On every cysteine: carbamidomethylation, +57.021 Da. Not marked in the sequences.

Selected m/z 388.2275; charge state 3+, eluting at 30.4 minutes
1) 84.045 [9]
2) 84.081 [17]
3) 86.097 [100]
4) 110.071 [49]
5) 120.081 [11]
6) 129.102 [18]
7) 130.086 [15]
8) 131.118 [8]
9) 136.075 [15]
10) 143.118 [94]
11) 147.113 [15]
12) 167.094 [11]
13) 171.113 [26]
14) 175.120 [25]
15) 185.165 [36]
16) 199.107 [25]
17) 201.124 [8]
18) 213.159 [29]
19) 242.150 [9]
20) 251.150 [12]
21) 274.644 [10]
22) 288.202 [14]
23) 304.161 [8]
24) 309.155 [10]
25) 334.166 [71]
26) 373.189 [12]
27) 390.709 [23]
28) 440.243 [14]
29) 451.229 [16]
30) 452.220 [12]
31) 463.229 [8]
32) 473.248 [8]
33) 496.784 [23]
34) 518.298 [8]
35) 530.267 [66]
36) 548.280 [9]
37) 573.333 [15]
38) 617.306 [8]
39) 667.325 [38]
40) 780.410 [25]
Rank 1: AVLVLHGGSGPR
Posterior probability: 0.99
Modifications: none
Error: -1.0 ppm
Intensity explained: 69%
Backbone bonds with an ion: 7 of 11
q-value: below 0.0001
Organism: Amycolatopsis mediterranei
Annotated peaks:
1) 84.045 [9] (?)
2) 84.081 [17] (?)
3) 86.097 [100] (imm(L/I))
4) 110.071 [49] (imm(H))
5) 120.081 [11] (?)
6) 129.102 [18] (?)
7) 130.086 [15] (?)
8) 131.118 [8] (?)
9) 136.075 [15] (?)
10) 143.118 [94] (a2)
11) 147.113 [15] (?)
12) 167.094 [11] (?)
13) 171.113 [26] (b2)
14) 175.120 [25] (y1)
15) 185.165 [36] (int(VL-CO))
16) 199.107 [25] (?)
17) 201.124 [8] (?)
18) 213.159 [29] (int(VL))
19) 242.150 [9] (?)
20) 251.150 [12] (int(LH))
21) 274.644 [10] (?)
22) 288.202 [14] (?)
23) 304.161 [8] (?)
24) 309.155 [10] (?)
25) 334.166 [71] (y7++)
26) 373.189 [12] (?)
27) 390.709 [23] (y8++)
28) 440.243 [14] (y9++)
29) 451.229 [16] (?)
30) 452.220 [12] (?)
31) 463.229 [8] (?)
32) 473.248 [8] (y5)
33) 496.784 [23] (y10++)
34) 518.298 [8] (?)
35) 530.267 [66] (y6)
36) 548.280 [9] (?)
37) 573.333 [15] (?)
38) 617.306 [8] (?)
39) 667.325 [38] (y7)
40) 780.410 [25] (y8)

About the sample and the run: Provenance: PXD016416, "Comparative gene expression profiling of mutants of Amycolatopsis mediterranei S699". The sample under study is from Amycolatopsis mediterranei S699. Conditions of this sample: material: cells. The proteins had been digested by trypsin. MS used: Q Exactive.